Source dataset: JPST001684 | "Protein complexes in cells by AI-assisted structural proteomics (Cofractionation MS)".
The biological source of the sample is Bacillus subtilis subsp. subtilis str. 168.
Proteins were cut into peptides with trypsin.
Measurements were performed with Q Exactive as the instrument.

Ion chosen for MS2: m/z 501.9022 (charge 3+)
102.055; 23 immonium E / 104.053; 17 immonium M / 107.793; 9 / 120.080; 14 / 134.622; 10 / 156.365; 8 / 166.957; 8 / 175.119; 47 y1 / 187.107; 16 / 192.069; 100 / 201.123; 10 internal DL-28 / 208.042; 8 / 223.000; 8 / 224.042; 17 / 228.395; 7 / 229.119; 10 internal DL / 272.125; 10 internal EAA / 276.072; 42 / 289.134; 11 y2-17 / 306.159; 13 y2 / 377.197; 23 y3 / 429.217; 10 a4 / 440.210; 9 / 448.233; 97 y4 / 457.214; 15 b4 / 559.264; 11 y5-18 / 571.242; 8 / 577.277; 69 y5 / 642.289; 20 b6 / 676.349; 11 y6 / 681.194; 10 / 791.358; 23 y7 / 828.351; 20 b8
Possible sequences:
1) MPDLNAADVEAAMR	0.99
Theoretical neutral mass: 1502.6857 Da | Mass error: -0.6 ppm | Explained intensity: 62% | Bond coverage: 9 of 13 | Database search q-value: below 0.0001 | From protein: Large ribosomal subunit protein uL11 (rplK, Q06796) | Position in protein: 113-126 | Observed mass: 1502.685 Da | Order not fixed by the main ion series: M1-L4, N5-A6